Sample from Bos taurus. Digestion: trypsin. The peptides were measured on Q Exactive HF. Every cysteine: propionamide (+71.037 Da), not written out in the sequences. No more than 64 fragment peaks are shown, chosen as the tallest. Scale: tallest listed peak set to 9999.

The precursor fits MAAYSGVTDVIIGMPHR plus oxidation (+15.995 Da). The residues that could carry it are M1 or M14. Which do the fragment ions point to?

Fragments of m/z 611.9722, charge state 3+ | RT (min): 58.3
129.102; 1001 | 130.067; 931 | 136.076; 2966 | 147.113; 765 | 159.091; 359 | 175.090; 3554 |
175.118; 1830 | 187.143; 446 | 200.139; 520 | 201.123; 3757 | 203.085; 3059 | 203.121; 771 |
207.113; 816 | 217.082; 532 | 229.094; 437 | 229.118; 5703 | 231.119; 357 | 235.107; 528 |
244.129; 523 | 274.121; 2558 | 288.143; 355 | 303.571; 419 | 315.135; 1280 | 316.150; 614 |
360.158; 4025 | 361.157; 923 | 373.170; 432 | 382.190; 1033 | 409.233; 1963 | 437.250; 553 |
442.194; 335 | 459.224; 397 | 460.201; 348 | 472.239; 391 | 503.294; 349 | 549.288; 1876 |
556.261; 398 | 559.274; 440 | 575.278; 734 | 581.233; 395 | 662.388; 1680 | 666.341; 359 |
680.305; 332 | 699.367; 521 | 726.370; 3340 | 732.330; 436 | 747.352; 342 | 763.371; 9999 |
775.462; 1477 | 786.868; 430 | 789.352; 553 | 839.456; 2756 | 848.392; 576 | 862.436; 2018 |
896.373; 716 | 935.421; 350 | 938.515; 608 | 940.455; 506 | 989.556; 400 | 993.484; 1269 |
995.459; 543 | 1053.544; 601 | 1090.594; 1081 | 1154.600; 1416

It sits on M14: MAAYSGVTDVIIGM[+15.9949]PHR. What is seen for b2 at 203.085, y6 at 726.370 and y7 at 839.456 fits M14 and does not fit M1.

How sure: high, 99%
Fragment matches: 136.08 (Imm-Y); 175.09 (a2); 175.12 (y1); 203.09 (b2); 244.13 (internal SGV); 274.12 (b3); 316.15 (internal VTD); 373.17 (internal GVTD); 409.23 (y3); 549.29 (y5-CH4SO); 556.26 (y4); 581.23 (b6); 680.31 (b7); 699.37 (y13++); 726.37 (y6); 839.46 (y7); 896.37 (b9); 938.52 (y8); 989.56 (y9-CH4SO); 995.46 (b10); 1053.54 (y9); 1090.59 (y10-CH4SO); 1154.60 (y10)
Likely co-fragmented peptide: DLMVPNDVYR, charge 2, m/z 611.30; its peaks: 229.12 (b2); 360.16 (b3); 437.25 (y3); 459.22 (b4); 763.37 (y6); 862.44 (y7); 993.48 (y8)